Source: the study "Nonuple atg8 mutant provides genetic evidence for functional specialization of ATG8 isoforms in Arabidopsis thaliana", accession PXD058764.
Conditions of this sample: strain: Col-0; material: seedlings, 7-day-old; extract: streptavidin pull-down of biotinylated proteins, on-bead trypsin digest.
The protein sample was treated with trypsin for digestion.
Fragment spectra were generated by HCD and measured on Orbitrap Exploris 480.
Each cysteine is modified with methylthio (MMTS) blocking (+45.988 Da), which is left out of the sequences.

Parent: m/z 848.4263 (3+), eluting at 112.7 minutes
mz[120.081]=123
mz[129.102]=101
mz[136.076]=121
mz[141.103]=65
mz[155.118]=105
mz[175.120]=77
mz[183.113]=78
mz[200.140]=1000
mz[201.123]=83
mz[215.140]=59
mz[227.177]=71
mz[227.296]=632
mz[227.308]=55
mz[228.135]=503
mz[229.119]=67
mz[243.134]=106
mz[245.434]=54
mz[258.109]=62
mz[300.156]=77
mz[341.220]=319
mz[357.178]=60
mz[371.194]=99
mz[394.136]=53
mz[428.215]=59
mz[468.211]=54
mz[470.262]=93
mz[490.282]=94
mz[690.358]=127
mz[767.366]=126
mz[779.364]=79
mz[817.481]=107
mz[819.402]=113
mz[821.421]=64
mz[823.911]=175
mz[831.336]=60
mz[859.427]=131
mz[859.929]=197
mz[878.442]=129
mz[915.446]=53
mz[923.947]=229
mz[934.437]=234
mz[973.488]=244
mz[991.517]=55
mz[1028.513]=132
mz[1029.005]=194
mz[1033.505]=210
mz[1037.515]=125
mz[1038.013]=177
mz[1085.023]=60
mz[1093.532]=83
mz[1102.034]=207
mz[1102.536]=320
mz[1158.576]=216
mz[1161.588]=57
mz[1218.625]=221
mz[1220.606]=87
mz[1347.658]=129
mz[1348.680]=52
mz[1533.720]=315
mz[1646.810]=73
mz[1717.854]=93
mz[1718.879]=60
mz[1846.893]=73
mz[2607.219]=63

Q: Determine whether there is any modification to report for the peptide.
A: No, nothing to report.

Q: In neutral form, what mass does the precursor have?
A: 2542.257 Da. Working: subtract the proton mass 1.00728 from the m/z, then multiply by 3.

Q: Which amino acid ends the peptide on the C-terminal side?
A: R, that is, arginine.

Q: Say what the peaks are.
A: 175.12 [y1], 490.28 [y4], 690.36 [y6], 819.40 [y7], 934.44 [y8], 1033.51 [y9], 1161.59 [y10], 1218.63 [y11], 1347.66 [y12], 1533.72 [y14], 767.37 [y14++], 1646.81 [y15], 823.91 [y15++], 1717.85 [y16], 859.43 [y16++], 1846.89 [y17], 923.95 [y17++], 973.49 [y18++], 1037.52 [y19++], 1102.03 [y20++], 1158.58 [y21++], 228.14 [b2], 341.22 [b3], 470.26 [b4], 915.45 [y17-NH3++], 1028.51 [y19-H2O++], 1029.01 [y19-NH3++], 1093.53 [y20-NH3++], 200.14 [a2], 201.12 [VE-CO internal], 215.14 [LE-CO internal], 227.18 [LL internal], 229.12 [VE internal], 243.13 [LE internal], 258.11 [EQ internal], 300.16 [VEA internal], 357.18 [EQV internal], 371.19 [LEQ internal], 428.22 [QVEA internal], 859.93 [y16++ 13C], 1038.01 [y19++ 13C], 1102.54 [y20++ 13C]

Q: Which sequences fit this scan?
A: NLLEQVEALGEEGKVDEAEALMR - very strong, 99%

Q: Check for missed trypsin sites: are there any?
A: Uncut after K14; total 1.

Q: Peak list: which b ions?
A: b2, b3 and b4.

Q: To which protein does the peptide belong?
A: Arginine-aspartate-rich RNA binding protein-like (LUC7RL, P94088), residues 140 to 162; it is shared, with other genes numbering 3.